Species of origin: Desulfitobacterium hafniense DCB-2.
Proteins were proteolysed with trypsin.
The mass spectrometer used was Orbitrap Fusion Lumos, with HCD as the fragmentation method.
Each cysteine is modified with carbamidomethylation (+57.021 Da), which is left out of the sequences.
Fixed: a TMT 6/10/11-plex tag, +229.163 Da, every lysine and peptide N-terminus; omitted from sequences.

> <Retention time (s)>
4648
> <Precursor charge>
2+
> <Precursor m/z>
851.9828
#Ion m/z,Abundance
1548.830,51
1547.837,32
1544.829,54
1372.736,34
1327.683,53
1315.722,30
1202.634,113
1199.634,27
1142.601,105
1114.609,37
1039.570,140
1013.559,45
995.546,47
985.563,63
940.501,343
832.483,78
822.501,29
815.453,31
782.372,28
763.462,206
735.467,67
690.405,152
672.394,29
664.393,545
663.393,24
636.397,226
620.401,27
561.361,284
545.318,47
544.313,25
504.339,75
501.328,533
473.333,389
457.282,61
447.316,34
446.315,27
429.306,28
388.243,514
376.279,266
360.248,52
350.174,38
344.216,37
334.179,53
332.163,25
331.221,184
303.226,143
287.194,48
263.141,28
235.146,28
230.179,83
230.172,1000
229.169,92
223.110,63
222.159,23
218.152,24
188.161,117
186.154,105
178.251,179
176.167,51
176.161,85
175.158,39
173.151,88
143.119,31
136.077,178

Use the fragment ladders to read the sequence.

Precursor neutral mass is 1701.951 Da (m/z 851.9828, charge state 2+).

The y-ion series, read from the C-terminus, with a start of 19.018 (water plus a proton):
y1 376.279: +357.261 = K(+229.16)
y2 504.339: +128.060 = Q
y3 561.361: +57.022 = G
y4 690.405: +129.044 = E
y6 940.501: +250.096 = a gap that fits S + Y (order open)
y7 1039.570: +99.069 = V
y8 1202.634: +163.064 = Y
y9 1315.722: +113.088 = L/I
y10 1372.736: +57.014 = G
Delta (MH+ - last y): 330.22 = T with the terminal +229.16

b ions in order from the N-terminus, measured from a proton (1.007):
b1 331.221: +330.214 = T with the terminal +229.16
b2 388.243: +57.022 = G
b3 501.328: +113.085 = L/I
b4 664.393: +163.065 = Y
b5 763.462: +99.069 = V
b7 1013.559: +250.097 = a gap that fits S + Y (order open)
b8 1142.601: +129.042 = E
b9 1199.634: +57.033 = G
b10 1327.683: +128.049 = Q
Final b -> MH+ less water: 357.26 = K(+229.16)

So far the sequence reads TGLYV[250.097 Da]EGQK, with masses in place of the unread parts. Read L as L or I.

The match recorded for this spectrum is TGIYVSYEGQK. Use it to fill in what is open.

250.097 Da is SY, whose residues add up to 250.095.
Its calculated mass is 1701.934 Da, and the precursor gives 1701.951.

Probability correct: 99%
Peak labels: intact tag = 230.172; b4 = 664.393; b3 = 501.328; b2 = 388.243; a3 = 473.333; y6 = 940.501; y3 = 561.361; y1 = 376.279; a4 = 636.397; b5 = 763.462; b1 = 331.221; immonium Y = 136.077; y4 = 690.405; a1 = 303.226; y7 = 1039.570; y8 = 1202.634; b8 = 1142.601; b6-H2O = 832.483; y2 = 504.339; a5 = 735.467; a7 = 985.563; internal GIY = 334.179; b10 = 1327.683; a2 = 360.248; b7-H2O = 995.546; b7 = 1013.559; internal YVS = 350.174; a8 = 1114.609; y10 = 1372.736; y9 = 1315.722; y4-H2O = 672.394; internal YV = 263.141; internal YV-CO = 235.146; b9 = 1199.634; internal YVS-H2O = 332.163